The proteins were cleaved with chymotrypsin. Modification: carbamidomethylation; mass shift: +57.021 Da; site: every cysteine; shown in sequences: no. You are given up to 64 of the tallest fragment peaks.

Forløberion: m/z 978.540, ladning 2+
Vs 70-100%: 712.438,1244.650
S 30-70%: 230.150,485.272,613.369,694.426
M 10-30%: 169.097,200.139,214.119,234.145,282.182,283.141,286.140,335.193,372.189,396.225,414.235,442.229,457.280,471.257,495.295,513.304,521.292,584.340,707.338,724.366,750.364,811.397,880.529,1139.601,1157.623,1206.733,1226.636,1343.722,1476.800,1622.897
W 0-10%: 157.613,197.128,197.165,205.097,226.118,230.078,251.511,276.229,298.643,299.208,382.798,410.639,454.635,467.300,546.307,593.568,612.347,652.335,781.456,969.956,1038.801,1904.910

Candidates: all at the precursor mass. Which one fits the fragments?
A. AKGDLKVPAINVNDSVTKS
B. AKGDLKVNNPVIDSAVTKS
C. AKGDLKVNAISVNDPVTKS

Option A.

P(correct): 0.99
Marked peaks: 234.145 (y2), 335.193 (y3), 521.292 (y5), 750.364 (y7), 1244.650 (y12), 1343.722 (y13), 200.139 (b2), 372.189 (b4), 485.272 (b5), 613.369 (b6), 712.438 (b7), 880.529 (b9), 1206.733 (b12), 1226.636 (y12-H2O), 694.426 (b7-H2O), 457.280 (a5), 169.097 (internal-PA), 197.128 (internal-VP), 214.119 (internal-NV), 230.078 (internal-ND), 230.150 (internal-TK), 282.182 (internal-PAI), 286.140 (internal-GDL), 396.225 (internal-PAIN), 414.235 (internal-KGDL), 495.295 (internal-PAINV)